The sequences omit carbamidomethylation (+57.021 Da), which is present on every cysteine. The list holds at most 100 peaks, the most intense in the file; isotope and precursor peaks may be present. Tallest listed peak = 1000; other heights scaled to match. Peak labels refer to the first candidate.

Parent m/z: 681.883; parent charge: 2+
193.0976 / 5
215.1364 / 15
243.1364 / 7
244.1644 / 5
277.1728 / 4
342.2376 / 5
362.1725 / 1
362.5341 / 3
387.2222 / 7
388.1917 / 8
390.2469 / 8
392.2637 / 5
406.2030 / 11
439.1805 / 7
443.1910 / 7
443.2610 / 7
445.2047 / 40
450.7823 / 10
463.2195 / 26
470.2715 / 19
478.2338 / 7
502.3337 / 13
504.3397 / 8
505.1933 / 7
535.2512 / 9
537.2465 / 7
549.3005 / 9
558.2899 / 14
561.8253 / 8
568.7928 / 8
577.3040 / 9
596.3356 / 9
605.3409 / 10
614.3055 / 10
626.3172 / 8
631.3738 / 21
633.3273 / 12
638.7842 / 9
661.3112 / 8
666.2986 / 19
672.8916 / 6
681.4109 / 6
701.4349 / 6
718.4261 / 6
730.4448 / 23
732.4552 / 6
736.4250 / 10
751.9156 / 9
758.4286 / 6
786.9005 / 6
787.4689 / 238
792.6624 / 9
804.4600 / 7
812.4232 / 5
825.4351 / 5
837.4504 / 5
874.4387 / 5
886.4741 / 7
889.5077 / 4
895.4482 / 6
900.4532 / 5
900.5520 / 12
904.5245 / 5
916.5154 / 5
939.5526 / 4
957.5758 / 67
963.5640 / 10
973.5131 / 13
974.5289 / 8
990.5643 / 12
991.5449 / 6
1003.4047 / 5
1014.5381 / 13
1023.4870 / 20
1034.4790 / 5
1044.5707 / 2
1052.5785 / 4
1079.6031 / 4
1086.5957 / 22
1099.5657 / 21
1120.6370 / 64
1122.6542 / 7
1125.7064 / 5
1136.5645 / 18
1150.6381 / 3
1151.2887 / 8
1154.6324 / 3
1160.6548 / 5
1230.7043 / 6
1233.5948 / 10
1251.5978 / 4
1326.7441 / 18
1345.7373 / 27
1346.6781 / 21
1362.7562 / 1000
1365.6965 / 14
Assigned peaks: y3 (502.3337); y4 (631.3738); y5 (730.4448); y6 (787.4689); y7 (900.5520); y7++ (450.7823); y8 (957.5758); y9 (1120.6370); b2 (243.1364); b3 (406.2030); b4 (463.2195); b6 (633.3273); y8-H2O (939.5526); b3-H2O (388.1917); b4-H2O (445.2047); b5-H2O (558.2899); a2 (215.1364); precursor (1362.7562)
Proposed sequence: ELYGIGVEK[hydroxyisobutyryl]LR - 90%
Formula: C62H103N15O19
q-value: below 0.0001
Protein's organism: Mus musculus
Order not fixed by the main ion series: E1-L2, K9-R11

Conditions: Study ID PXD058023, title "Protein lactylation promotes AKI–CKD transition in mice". The sample comes from Mus musculus. Protein cleavage by trypsin. The data come from timsTOF Pro. Peaks come from MaxQuant's processed lists, in which most multiply charged fragments are given as 1+.